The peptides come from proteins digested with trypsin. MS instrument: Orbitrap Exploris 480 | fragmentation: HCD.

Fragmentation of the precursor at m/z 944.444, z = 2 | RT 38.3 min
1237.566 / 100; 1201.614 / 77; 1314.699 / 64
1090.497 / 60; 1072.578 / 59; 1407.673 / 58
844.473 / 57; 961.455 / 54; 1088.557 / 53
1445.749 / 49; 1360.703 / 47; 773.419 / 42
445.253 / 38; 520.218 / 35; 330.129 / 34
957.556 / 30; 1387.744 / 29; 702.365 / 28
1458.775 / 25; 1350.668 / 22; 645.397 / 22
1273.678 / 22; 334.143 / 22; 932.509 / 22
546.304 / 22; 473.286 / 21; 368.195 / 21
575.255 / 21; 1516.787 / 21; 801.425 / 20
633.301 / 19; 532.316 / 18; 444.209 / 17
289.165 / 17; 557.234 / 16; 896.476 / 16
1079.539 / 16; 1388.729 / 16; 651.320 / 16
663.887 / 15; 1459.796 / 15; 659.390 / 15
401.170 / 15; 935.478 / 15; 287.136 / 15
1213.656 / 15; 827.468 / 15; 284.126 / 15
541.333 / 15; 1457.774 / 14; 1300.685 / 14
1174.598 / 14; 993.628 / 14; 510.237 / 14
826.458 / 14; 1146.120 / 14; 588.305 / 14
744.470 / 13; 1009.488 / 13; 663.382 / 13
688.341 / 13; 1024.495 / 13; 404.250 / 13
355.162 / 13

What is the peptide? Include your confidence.
EGFFGLFEC[Carbamidomethyl]VNDAGVAR
ID confidence: 90%
Also possible: none found

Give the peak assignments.
y5 = 473.286; y6 = 588.305; y7 = 702.365; y8 = 801.425; y9 = 961.455; y10 = 1090.497; y11 = 1237.566; y12 = 1350.668; y13 = 1407.673; b3 = 334.143; b6 = 651.320; b5-H2O = 520.218; b6-H2O = 633.301
Likely interfering peptide: AATEAMLEDLANLTGVNR [z=2] - y2 = 289.165; b5 = 444.209; y4 = 445.253; y5 = 546.304; b6 = 575.255; y6 = 659.390; b7 = 688.341; y8 = 844.473; y9 = 957.556; y10 = 1072.578; y12 = 1314.699; y13 = 1445.749; y14 = 1516.787